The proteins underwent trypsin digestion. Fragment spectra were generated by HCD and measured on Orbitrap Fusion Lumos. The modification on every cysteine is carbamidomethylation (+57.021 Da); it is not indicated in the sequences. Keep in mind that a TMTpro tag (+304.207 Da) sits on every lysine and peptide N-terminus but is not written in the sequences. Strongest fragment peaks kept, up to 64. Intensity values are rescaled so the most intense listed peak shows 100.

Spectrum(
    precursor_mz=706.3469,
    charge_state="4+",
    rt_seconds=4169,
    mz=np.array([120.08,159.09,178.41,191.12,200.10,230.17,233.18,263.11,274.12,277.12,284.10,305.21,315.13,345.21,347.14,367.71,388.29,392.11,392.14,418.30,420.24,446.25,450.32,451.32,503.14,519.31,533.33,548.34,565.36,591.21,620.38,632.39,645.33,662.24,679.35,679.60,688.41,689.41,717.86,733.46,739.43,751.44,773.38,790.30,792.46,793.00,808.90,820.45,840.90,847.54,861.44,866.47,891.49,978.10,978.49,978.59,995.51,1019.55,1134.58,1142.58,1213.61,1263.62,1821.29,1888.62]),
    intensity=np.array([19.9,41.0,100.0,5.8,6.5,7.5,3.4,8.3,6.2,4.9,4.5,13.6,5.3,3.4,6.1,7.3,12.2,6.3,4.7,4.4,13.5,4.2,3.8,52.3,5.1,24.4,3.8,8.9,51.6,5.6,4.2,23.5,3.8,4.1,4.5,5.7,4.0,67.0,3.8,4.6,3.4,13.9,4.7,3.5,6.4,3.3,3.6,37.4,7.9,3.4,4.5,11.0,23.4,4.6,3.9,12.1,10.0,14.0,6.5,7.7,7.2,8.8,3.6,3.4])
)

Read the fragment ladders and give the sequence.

Precursor neutral mass is 2821.358 Da (m/z 706.3469, charge state 4+).

y series, C-terminal end first, starting from the mass of water plus a proton (19.018):
y1 451.32: +432.30 = K(+304.21)
y2 565.36: +114.04 = N
y3 751.44: +186.08 = W
y4 866.47: +115.03 = D
y5 995.51: +129.04 = E
y6 1142.58: +147.07 = F
y7 1213.61: +71.03 = A
How far from the last y ion to MH+? 1608.76 = an unread stretch

Beginning at a proton (1.007), read the b ions from the N-terminus:
b1 420.24: +419.23 = D with the terminal +304.21
b2 519.31: +99.07 = V
b3 632.39: +113.08 = L/I
b4 689.41: +57.02 = G
b5 820.45: +131.04 = M
b6 891.49: +71.04 = A
b7 1019.55: +128.06 = Q
b8 1134.58: +115.03 = D
b9 1263.62: +129.04 = E

The complement of y 1213.61 lies 346.14 from b 1263.62: an unread stretch

Together the steps give DVLGMAQDE[gap 346.14]AFEDWNK, with each open stretch written as its mass. L = Leu or Ile.

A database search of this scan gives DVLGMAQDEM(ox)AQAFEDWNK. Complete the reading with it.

Gap 346.14 -> M(ox)AQ (346.131)
The whole peptide comes to 2821.355 Da, against 2821.358 measured.

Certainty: 0.99
Annotated peaks: b4 (689.41), y1 (451.32), y2 (565.36), immonium W (159.09), b5 (820.45), b2 (519.31), b3 (632.39), b6 (891.49), immonium F (120.08), b7 (1019.55), y3 (751.44), whole tag (305.21), b1 (420.24), y4 (866.47), y5 (995.51), y2-NH3 (548.34), b9 (1263.62), y6 (1142.58), y3-NH3++ (367.71), y7 (1213.61), b8 (1134.58), int AQ (200.10), a5 (792.46), int DEM(ox) (392.11), int M(ox)AQ (347.14), int AQD (315.13), int FE (277.12), int FED (392.14), y5-NH3 (978.49)